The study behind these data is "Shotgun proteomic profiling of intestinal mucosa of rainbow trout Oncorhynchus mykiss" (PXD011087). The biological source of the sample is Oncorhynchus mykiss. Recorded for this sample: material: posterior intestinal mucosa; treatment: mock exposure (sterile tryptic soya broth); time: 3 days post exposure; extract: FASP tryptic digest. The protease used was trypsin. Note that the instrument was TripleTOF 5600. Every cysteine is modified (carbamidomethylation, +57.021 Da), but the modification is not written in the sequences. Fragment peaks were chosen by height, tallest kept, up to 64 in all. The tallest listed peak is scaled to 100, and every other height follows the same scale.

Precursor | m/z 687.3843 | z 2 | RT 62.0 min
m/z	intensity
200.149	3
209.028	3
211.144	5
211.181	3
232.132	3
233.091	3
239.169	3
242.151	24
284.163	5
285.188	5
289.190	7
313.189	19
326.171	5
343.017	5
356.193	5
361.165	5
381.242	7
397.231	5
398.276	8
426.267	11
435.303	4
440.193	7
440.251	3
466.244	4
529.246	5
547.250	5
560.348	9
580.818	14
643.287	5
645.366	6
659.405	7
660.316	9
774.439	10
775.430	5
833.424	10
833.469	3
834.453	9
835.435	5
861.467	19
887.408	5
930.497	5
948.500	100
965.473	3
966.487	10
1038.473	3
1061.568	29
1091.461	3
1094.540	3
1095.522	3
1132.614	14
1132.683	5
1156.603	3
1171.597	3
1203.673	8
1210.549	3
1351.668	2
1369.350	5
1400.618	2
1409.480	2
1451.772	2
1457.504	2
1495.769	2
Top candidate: GLAAISSDVSALAAK (secure)
Share of listed intensity explained: 56% | Backbone bonds with an ion: 10 of 14 | Neutral mass: 1372.754 Da
Assignments:
948.500  y10
1061.568  y11
242.151  b3
313.189  b4
861.467  y9
1132.614  y12
426.267  b5
774.439  y8
560.348  y6
398.276  a5
1203.673  y13
289.190  y3
659.405  y7
930.497  y10-18
466.244  y10-17^2
1156.603  b13